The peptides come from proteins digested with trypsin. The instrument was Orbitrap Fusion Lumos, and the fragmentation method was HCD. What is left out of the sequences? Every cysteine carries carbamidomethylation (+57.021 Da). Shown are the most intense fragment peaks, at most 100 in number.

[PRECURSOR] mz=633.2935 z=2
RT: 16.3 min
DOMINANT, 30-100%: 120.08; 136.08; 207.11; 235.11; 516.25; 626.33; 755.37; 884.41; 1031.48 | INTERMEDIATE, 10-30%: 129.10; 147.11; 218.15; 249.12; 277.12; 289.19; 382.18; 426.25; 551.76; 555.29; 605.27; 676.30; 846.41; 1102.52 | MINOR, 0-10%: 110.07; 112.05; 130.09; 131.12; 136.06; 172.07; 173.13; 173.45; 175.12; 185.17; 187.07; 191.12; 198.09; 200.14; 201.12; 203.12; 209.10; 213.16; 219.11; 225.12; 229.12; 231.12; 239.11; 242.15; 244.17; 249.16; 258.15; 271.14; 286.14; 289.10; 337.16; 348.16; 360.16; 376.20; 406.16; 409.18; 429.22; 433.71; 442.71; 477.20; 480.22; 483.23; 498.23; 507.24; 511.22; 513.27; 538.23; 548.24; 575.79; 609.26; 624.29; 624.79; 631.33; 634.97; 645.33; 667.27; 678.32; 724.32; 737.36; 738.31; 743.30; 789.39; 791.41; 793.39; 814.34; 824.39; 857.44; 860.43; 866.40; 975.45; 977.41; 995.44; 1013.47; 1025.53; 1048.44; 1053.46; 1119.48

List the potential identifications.
YAFEEAEHAAK (99%)

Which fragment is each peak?
* 147.11 = y1
* 218.15 = y2
* 289.19 = y3
* 426.25 = y4
* 555.29 = y5
* 626.33 = y6
* 755.37 = y7
* 884.41 = y8
* 442.71 = y8^2
* 1031.48 = y9
* 516.25 = y9^2
* 1102.52 = y10
* 551.76 = y10^2
* 235.11 = b2
* 382.18 = b3
* 511.22 = b4
* 977.41 = b8
* 1048.44 = b9
* 1119.48 = b10
* 129.10 = y1-H2O
* 130.09 = y1-NH3
* 200.14 = y2-H2O
* 201.12 = y2-NH3
* 737.36 = y7-H2O
* 866.40 = y8-H2O
* 433.71 = y8-H2O^2
* 1013.47 = y9-H2O
* 507.24 = y9-H2O^2
* 207.11 = a2
* 483.23 = a4
* 624.29 = p-H2O^2
* 624.79 = p-NH3^2
* 191.12 = int(AF-CO)
* 209.10 = int(HA)
* 219.11 = int(AF)
* 249.12 = int(FE-CO)
* 277.12 = int(FE)
* 348.16 = int(AFE)
* 406.16 = int(FEE)
* 409.18 = int(AEHA)
* 477.20 = int(AFEE)
* 110.07 = imm(H)
* 120.08 = imm(F)
* 136.08 = imm(Y)

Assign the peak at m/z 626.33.
m/z 626.33 = y6; the last 6 residues (AEHAAK), charge 1+.